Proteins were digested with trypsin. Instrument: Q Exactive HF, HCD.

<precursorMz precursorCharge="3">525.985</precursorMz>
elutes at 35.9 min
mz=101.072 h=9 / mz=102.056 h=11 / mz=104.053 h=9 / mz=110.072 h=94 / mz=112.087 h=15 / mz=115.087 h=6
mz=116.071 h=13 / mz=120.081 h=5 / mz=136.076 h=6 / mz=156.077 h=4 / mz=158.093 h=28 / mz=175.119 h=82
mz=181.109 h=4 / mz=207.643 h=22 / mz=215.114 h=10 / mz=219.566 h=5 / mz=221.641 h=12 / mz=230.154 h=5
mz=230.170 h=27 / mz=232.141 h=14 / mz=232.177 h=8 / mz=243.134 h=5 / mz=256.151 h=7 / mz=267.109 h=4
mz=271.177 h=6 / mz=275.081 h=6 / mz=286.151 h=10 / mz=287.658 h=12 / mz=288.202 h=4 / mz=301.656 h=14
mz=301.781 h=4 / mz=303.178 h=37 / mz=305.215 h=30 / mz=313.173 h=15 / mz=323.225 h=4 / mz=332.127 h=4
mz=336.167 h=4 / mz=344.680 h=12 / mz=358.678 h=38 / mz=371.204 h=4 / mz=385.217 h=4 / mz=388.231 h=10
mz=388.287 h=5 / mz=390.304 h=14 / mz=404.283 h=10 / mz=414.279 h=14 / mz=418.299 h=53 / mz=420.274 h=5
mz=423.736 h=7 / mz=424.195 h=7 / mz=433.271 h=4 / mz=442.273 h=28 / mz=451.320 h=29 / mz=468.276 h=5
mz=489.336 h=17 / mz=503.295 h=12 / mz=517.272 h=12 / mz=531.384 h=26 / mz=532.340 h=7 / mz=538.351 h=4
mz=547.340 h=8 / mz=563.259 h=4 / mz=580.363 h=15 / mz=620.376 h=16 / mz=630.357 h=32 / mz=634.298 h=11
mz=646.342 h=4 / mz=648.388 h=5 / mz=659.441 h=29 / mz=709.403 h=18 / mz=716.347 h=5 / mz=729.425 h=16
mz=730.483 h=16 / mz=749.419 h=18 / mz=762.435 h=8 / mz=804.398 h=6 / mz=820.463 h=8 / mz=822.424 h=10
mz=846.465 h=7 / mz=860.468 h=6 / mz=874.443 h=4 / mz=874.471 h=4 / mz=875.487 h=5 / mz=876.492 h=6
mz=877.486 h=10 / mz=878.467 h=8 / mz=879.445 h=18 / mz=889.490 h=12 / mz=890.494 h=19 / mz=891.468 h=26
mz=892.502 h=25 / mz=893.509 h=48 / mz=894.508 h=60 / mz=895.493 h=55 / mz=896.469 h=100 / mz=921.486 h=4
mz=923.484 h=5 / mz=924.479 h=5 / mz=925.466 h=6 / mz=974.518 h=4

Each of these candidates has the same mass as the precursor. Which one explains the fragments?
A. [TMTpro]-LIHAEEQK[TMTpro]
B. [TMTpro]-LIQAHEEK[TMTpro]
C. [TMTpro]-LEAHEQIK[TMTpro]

B. The b and y ions that match come to 3 for A, 9 for B and 3 for C.

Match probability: 99%
Marked peaks: 101.072 -> Q immonium | 102.056 -> E immonium | 110.072 -> H immonium | 305.215 -> tag ion | 390.304 -> a1 | 418.299 -> b1 | 423.736 -> y4 2+ | 451.320 -> y1 | 531.384 -> b2 | 580.363 -> y2 | 659.441 -> b3 | 709.403 -> y3 | 730.483 -> b4 | 846.465 -> y4
Probable co-eluting peptide: [TMTpro]-LAMEAGR/2 at m/z 526.30, with 175.119 -> y1 | 232.141 -> y2 | 303.178 -> y3 | 489.336 -> b2 | 563.259 -> y5 | 620.376 -> b3 | 634.298 -> y6 | 749.419 -> b4